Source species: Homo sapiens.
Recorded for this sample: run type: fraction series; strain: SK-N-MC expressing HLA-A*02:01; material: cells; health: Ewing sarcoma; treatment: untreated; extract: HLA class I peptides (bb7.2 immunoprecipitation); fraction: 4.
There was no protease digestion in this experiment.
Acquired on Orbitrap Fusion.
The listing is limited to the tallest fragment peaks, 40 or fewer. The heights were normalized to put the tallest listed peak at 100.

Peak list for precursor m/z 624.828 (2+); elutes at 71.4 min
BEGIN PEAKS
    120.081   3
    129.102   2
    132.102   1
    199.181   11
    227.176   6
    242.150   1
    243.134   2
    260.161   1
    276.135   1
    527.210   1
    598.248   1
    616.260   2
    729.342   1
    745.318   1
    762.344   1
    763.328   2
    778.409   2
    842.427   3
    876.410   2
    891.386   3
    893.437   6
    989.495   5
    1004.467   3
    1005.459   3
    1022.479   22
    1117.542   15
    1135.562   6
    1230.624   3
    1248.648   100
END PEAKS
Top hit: ILEDDKGAFQL
Certainty: 99%
Other candidates: none found
Formula: C56H89N13O19
Explained intensity: 85%
Backbone bonds with an ion: 7 of 10
Observed mass: 1247.641 Da
Annotated peaks:
precursor 1248.648
y9 1022.479
a2 199.181
b2 227.176
y10 1135.562
y8 893.437
b9 989.495
y9-NH3 1005.459
b8 842.427
y9-H2O 1004.467
F immonium 120.081
y2-NH3 243.134
y7 778.409
y8-NH3 876.410
y2-H2O 242.150
y2 260.161
int. FQ 276.135
y1 132.102